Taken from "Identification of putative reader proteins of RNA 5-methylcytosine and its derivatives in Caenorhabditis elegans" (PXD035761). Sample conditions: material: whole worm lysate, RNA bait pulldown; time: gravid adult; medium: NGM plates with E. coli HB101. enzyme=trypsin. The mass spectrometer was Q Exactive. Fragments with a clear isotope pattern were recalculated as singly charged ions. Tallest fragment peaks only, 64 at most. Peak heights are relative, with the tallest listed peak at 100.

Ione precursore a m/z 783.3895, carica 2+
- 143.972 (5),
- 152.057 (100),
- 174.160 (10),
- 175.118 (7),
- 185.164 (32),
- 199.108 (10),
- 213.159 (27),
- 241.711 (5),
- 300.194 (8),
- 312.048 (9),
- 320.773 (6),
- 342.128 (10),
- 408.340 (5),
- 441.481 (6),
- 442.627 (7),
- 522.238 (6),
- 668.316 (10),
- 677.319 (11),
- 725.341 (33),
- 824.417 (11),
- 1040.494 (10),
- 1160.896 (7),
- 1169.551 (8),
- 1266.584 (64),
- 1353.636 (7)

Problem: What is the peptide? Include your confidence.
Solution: VISPEDTVGFSESAK (0.99)

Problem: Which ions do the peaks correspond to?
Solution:
mz,ion
185.164,a(2)+
213.159,b(2)+
300.194,b(3)+
342.128,internal PED
668.316,y(6)+
677.319,y(13)++
725.341,y(7)+
824.417,y(8)+
1040.494,y(10)+
1169.551,y(11)+
1266.584,y(12)+
1353.636,y(13)+